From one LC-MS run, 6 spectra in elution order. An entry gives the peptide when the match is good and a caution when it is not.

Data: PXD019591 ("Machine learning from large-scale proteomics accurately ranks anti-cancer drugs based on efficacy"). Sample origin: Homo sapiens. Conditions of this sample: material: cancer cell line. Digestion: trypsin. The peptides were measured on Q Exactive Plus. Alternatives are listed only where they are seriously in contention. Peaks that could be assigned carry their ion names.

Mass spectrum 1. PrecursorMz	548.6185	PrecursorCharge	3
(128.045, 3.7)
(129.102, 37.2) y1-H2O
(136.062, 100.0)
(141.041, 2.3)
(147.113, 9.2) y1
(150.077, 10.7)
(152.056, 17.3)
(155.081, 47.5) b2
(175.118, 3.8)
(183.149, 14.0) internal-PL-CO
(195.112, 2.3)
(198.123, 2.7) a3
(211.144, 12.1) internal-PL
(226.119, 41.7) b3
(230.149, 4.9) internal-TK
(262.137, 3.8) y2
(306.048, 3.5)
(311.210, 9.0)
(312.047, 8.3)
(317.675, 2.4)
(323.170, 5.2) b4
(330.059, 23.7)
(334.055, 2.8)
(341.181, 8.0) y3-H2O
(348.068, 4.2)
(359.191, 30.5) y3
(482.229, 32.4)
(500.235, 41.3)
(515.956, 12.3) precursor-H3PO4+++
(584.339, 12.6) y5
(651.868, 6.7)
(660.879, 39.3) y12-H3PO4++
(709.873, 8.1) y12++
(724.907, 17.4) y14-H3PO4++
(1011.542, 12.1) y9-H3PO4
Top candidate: PGAPLVTKES(+79.97)PKPDK
Est. probability: 0.95
Competing matches: none found

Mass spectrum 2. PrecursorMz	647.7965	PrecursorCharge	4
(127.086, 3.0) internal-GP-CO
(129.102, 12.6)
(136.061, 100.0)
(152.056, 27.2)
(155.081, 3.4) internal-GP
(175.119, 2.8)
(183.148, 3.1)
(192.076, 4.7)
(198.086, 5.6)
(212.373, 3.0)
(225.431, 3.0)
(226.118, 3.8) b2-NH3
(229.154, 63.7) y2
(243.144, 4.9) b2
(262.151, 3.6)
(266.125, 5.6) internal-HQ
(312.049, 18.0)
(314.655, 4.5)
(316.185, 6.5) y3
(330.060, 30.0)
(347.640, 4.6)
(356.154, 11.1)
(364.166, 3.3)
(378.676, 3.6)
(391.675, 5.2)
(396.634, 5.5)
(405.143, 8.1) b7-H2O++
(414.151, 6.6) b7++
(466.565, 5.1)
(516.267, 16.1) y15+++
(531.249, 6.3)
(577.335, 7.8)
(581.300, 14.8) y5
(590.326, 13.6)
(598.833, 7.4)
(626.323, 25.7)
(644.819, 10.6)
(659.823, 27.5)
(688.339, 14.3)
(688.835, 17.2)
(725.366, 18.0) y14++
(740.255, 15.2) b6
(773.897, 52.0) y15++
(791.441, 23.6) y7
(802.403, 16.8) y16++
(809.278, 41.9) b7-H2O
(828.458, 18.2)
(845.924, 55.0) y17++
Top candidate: KNS(+79.97)SDQSASGPAAGGHHQPLHQSPL
Est. probability: 0.45
Competing matches: KNSS(+79.97)DQSASGPAAGGHHQPLHQSPL [0.40]
Localization is not certain.

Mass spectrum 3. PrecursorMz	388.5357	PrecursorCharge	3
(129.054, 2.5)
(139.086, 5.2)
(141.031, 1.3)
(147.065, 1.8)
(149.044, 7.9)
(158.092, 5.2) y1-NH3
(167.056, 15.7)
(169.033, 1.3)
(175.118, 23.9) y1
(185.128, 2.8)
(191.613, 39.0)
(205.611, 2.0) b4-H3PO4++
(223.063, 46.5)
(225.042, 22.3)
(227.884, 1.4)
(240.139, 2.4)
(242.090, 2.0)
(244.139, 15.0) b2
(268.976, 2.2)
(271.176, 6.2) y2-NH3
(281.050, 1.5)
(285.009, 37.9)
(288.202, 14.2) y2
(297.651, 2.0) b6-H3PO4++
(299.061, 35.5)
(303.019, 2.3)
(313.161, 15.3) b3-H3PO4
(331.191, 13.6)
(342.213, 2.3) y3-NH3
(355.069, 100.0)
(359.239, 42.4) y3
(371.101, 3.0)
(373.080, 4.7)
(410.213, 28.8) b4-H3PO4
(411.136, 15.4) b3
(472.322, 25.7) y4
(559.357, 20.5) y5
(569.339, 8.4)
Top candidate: SRS(+79.97)PPSLALR
Est. probability: 0.98
Competing matches: none found

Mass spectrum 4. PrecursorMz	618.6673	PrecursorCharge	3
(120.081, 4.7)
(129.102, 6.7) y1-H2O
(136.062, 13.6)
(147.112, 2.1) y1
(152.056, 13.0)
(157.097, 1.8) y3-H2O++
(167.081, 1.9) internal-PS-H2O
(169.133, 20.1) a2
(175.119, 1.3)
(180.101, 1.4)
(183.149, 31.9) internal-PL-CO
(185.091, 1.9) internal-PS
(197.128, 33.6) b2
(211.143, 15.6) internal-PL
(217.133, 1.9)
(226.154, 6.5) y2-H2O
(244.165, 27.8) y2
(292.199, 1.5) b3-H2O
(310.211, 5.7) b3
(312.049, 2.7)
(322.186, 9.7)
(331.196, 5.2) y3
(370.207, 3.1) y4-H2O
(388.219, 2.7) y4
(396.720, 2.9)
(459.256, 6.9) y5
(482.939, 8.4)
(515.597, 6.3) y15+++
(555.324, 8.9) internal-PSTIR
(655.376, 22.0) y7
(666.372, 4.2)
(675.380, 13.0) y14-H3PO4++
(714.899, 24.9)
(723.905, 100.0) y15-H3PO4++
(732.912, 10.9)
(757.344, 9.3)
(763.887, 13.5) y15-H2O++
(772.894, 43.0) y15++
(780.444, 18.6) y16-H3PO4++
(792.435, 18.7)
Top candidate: VPLPSTIRPAS(+79.97)PVAGSPK
Est. probability: 0.90
Competing matches: none found

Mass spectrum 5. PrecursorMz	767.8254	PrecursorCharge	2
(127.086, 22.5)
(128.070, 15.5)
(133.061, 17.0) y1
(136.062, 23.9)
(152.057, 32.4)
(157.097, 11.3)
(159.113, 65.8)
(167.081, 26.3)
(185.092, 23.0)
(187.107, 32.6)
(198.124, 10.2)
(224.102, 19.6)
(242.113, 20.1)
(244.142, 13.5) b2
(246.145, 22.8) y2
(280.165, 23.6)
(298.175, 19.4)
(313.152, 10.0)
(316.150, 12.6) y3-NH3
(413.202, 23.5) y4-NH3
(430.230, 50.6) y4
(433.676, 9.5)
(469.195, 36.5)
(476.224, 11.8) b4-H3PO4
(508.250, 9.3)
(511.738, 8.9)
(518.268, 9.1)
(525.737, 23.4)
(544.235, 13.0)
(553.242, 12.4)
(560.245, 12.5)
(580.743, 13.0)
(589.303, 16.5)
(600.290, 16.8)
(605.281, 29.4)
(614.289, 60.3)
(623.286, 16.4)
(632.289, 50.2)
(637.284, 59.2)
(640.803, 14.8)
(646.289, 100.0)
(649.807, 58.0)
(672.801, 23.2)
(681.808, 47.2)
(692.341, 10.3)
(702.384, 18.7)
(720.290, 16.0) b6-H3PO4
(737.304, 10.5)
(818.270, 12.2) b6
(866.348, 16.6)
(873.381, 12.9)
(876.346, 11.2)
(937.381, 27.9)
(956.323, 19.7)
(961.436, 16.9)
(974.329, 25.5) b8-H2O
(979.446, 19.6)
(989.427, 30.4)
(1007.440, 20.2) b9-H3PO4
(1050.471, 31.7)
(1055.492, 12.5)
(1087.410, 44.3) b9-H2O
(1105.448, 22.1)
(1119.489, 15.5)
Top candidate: RSS(+79.97)YEDSSLPSIN
Est. probability: 0.70
Competing matches: RS(+79.97)SYEDSSLPSIN [0.20]; RSSYEDS(+79.97)SLPSIN [0.10]
Localization is not certain.

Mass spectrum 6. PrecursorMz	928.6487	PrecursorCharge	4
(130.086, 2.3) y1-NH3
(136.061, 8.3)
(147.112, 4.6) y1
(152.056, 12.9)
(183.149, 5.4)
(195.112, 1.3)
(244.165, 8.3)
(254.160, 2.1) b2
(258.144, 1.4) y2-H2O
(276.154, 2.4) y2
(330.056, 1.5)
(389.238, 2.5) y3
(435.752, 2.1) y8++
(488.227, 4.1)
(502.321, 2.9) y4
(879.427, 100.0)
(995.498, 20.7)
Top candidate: RPQFS(+79.97)PTGDC(+57.02)QAEAAAAAN(+0.98)GTGGEEDDGPAAELLEK
Est. probability: 0.55
Competing matches: none found